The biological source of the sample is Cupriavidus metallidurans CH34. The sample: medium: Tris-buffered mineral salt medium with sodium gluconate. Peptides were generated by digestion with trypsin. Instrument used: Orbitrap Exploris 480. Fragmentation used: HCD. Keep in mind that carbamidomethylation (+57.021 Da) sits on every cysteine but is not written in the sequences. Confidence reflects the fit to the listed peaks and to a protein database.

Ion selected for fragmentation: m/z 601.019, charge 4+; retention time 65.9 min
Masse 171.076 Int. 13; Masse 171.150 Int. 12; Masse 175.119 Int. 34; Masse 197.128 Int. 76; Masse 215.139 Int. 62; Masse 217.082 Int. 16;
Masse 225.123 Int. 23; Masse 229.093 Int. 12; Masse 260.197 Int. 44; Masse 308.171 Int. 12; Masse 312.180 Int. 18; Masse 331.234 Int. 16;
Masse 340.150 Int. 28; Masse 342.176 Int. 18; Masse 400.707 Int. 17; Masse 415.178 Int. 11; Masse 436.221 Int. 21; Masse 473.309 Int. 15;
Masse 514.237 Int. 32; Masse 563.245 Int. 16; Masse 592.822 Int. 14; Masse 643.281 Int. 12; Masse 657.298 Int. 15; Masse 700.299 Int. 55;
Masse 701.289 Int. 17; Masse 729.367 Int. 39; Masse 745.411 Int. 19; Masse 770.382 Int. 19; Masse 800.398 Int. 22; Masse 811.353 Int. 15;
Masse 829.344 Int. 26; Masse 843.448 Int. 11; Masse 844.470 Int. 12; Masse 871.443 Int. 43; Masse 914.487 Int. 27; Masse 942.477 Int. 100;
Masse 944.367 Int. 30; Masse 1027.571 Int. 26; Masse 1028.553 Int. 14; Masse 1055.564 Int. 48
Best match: EIDAYGHLLQESTDEGESDRH [0.90]
Molecular formula: C99H149N29O41; Calculated mass: 2400.0466 Da; Explained intensity: 29%; Backbone bonds with an ion: 6 of 20; Protein's organism: Cupriavidus metallidurans
Peak identities:
a2 215.139
y6 700.299
y4 514.237
y8 944.367
b3-H2O 340.150
y7 829.344
b2-H2O 225.123
y2 312.180
y5 643.281
internal-GHL 308.171
y7²⁺ 415.178